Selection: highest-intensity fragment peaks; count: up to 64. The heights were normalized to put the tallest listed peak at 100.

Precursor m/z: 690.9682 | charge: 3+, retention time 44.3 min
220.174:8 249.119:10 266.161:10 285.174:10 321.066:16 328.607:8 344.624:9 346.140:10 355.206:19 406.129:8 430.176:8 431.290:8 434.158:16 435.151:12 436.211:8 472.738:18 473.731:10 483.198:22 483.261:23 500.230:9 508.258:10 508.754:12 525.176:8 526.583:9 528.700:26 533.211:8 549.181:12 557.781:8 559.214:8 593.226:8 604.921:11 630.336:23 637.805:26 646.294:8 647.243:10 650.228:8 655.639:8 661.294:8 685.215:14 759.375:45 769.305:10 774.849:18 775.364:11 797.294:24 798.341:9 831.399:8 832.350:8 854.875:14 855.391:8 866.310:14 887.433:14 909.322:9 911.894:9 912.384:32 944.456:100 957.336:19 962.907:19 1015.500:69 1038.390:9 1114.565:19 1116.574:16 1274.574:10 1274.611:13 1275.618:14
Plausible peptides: {"FTDC[Carbamidomethyl]C[Carbamidomethyl]LC[Carbamidomethyl]VAGQEFQAHK": 0.99}
Mass error: +3.4 ppm | Explained intensity: 56% | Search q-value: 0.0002 | From protein: Speckle-type POZ protein (SPOP, O43791) | Location: 199-215 | Organism: Homo sapiens | Measured neutral mass: 2069.883 Da
Peaks accounted for: [(249.119, "b2"), (266.161, "y2-H2O"), (321.066, "C[Carbamidomethyl]C[Carbamidomethyl] internal"), (346.140, "b3-H2O"), (355.206, "y3"), (472.738, "y8++"), (483.261, "y4"), (508.258, "y9++"), (549.181, "DC[Carbamidomethyl]C[Carbamidomethyl]L internal"), (557.781, "y10++"), (630.336, "y5"), (637.805, "y11++"), (759.375, "y6"), (769.305, "a6"), (797.294, "b6"), (887.433, "y7"), (911.894, "y15++"), (944.456, "y8"), (957.336, "b7"), (962.907, "b16++"), (1015.500, "y9"), (1038.390, "b8-H2O"), (1114.565, "y10"), (1274.611, "y11"), (1275.618, "y11 M+1")]

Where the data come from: In terms of species, the sample is from Homo sapiens. Recorded for this sample: strain: FreeStyle 293-F; material: cells; treatment: biotinylated GCGR agonist; dose: 1 µM; time: 10 min. The proteins were cleaved with trypsin.